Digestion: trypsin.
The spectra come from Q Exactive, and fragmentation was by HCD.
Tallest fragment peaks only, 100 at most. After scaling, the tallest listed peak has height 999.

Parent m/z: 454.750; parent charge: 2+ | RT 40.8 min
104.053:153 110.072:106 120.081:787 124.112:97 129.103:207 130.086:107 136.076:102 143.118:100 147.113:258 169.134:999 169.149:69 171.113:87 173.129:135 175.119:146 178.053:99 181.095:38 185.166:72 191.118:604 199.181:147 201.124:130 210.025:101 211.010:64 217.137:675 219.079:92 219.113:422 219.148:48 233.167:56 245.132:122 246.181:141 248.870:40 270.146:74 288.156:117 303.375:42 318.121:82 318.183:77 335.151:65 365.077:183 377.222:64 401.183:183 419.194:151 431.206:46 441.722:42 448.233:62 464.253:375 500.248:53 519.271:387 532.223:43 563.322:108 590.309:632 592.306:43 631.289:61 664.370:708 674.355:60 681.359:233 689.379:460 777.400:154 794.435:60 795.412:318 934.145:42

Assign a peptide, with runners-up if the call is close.
- LMTVSMVK	0.99

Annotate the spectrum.
104.053 = imm M | 129.103 = y1-H2O | 130.086 = y1-NH3 | 147.113 = y1 | 217.137 = a2 | 245.132 = b2 | 246.181 = y2 | 270.146 = internal-TVS-H2O | 288.156 = internal-TVS | 318.183 = a3 | 377.222 = y3 | 419.194 = internal-MTVS | 464.253 = y4 | 563.322 = y5 | 664.370 = y6 | 777.400 = y7-H2O | 795.412 = y7